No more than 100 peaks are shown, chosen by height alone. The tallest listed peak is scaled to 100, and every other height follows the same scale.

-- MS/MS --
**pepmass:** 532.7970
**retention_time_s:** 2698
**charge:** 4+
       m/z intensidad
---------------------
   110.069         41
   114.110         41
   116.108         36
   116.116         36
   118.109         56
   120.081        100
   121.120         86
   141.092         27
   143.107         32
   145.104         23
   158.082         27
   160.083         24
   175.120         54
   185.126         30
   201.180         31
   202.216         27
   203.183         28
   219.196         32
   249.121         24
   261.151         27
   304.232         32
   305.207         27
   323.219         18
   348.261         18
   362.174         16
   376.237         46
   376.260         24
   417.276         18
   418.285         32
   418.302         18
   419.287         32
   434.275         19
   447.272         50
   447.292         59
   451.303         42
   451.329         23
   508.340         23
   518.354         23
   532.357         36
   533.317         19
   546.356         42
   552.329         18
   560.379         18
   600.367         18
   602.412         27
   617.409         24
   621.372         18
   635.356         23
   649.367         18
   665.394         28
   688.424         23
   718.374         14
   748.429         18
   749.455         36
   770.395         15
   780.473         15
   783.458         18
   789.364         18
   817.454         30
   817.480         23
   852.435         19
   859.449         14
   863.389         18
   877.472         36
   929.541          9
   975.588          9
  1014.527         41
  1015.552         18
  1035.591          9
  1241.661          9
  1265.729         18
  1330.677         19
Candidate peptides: {"(+304.21)-AAVAAAQGAVHELLEFAR": "99%"}
PTMs: an iTRAQ 8-plex tag on the N-terminus | Formula: C88[13C]7H154N27[15N]O27 | Mass error: -7.2 ppm | Explained intensity: 34% | Cleavages seen: 9 of 17 | Observed mass: 2127.159 Da | Residues whose order the peaks leave open: A1-A2, A6-Q7, G8-V10, L14-A17
Explained peaks: 175.120 [y1] | 635.356 [y5] | 748.429 [y6] | 877.472 [y7] | 1014.527 [y8] | 1241.661 [y11] | 447.292 [b2] | 546.356 [b3] | 688.424 [b5] | 859.449 [y7-H2O] | 348.261 [a1] | 419.287 [a2] | 518.354 [a3] | 110.069 [Imm-H] | 114.110 [tag reporter] | 116.108 [tag reporter] | 116.116 [tag reporter] | 118.109 [tag reporter] | 121.120 [tag reporter]

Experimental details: The sample was sourced from Felis catus. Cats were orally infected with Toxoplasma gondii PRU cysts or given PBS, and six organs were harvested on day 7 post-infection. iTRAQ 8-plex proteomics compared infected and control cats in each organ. Sample conditions: time: 7 days post-infection. Digestion: trypsin. Spectra from TripleTOF 5600.